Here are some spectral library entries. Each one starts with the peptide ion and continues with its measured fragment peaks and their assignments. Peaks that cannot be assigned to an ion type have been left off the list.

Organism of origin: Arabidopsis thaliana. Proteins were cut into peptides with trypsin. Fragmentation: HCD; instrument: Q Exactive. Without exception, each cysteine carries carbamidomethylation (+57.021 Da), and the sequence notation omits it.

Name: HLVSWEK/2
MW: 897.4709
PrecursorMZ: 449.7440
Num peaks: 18
102.055 136 imm. E
110.072 988 imm. H
129.103 589 y1-H2O
130.087 389 y1-NH3
147.113 400 y1
159.092 223 imm. W
223.156 463 a2
251.151 468 b2
258.145 483 y2-H2O
276.155 99 y2
332.208 190 b3-H2O
350.218 96 b3
419.241 97 b4-H2O
437.251 102 b4
549.265 139 y4
605.326 999 b5-H2O
648.338 183 y5
761.421 100 y6
Confidence in the match: 0.99

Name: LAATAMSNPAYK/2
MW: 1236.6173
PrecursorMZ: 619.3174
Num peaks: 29
104.053 62 imm. M
129.102 296 y1-H2O
130.087 72 y1-NH3
136.076 95 imm. Y
145.098 187 int. AT-CO
147.113 136 y1
155.082 110 int. AT-H2O
157.134 664 a2
169.098 78 int. PA
173.093 244 int. AT
185.129 999 b2
226.119 332 int. AAT-H2O
244.130 92 int. AAT
256.166 189 b3
310.177 189 y2
332.162 68 int. PAY
339.202 115 b4-H2O
357.213 68 b4
370.173 65 int. SNPA
478.267 777 y4
518.252 133 y10-H2O²⁺
592.310 163 y5
661.327 74 y6-H2O
662.322 82 y6-NH3
679.343 503 y6
810.384 588 y7
881.421 519 y8
982.471 296 y9
1053.507 248 y10
Confidence in the match: 0.99

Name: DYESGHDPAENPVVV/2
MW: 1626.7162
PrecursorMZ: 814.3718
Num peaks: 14
110.072 999 imm. H
136.076 457 imm. Y
217.156 255 y2
251.102 372 a2
279.098 111 b2
311.173 108 int. NPV
408.143 543 b3
551.216 205 b10²⁺
608.239 253 b11²⁺
689.260 109 b6
804.284 568 b7
972.369 212 b9
1101.418 369 b10
1215.443 495 b11
Confidence in the match: 0.99

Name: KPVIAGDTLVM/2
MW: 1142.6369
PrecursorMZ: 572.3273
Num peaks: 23
104.053 128 imm. M
150.059 649 y1
185.166 58 int. VI-CO
197.129 69 int. PV
213.160 45 int. VI
215.139 37 int. TL
249.126 463 y2
307.213 55 b3-H2O
310.213 63 int. PVI
325.224 76 b3
382.720 54 b8-H2O²⁺
391.728 61 b8²⁺
438.310 135 b4
509.345 85 b5
553.298 74 int. PVIAGD
566.372 47 b6
681.395 139 b7
754.452 41 a8
764.432 284 b8-H2O
782.444 762 b8
877.515 211 b9-H2O
895.527 999 b9
994.591 131 b10
Confidence in the match: 0.99